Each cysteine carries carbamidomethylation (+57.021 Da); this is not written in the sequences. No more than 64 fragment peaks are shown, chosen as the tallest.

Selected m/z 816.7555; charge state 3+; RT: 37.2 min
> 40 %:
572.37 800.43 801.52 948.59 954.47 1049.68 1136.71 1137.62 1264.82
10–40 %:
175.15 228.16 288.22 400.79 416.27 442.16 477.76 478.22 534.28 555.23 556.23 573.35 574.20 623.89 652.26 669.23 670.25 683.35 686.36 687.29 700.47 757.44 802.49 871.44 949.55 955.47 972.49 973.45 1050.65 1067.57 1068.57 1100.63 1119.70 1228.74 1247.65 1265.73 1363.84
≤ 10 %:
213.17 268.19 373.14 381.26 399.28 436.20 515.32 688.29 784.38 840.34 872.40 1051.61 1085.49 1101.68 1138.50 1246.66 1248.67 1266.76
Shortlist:
* NPDCSLLATLVQSTFTQGVQLR	99%
Modified residues: only the fixed ones
Mass error: -1.3 ppm
Bonds covered: 16 of 21
Peak identities:
m/z 801.52: y7
m/z 572.37: y5
m/z 1136.71: y10
m/z 948.59: y8
m/z 954.47: b9-H2O
m/z 1049.68: y9
m/z 1264.82: y11
m/z 800.43: b7
m/z 700.47: y6
m/z 955.47: b9-H2O 13C
m/z 949.55: y8 13C
m/z 802.49: y7 13C
m/z 416.27: y3
m/z 687.29: b6
m/z 573.35: y5 13C
m/z 1265.73: y11 13C
m/z 175.15: y1
m/z 871.44: b8
m/z 1247.65: y11-NH3
m/z 1050.65: y9 13C
m/z 669.23: b6-H2O
m/z 288.22: y2
m/z 972.49: b9
m/z 1067.57: b10-H2O
m/z 623.89: y11-H2O²⁺
m/z 1363.84: y12
m/z 556.23: b5-H2O
m/z 973.45: b9 13C
m/z 1248.67: y11-NH3 13C
m/z 688.29: b6 13C
m/z 872.40: b8 13C
m/z 1246.66: y11-H2O
m/z 399.28: y3-NH3
m/z 515.32: y4
m/z 1085.49: b10

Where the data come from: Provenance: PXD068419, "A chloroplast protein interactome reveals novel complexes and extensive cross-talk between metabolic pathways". The sample originates from Chlamydomonas reinhardtii. The sample: material: cells; genotype: expressing Venus-3xFLAG-tagged chloroplast protein; treatment: anti-FLAG affinity purification; medium: TP medium, air bubbling, 150 umol photons m-2 s-1 light; extract: FLAG pull-down eluate, in-gel tryptic digest. Protease: trypsin. MS used: Orbitrap Fusion Lumos. Low-resolution MS/MS; allow 0.5 m/z on fragment masses.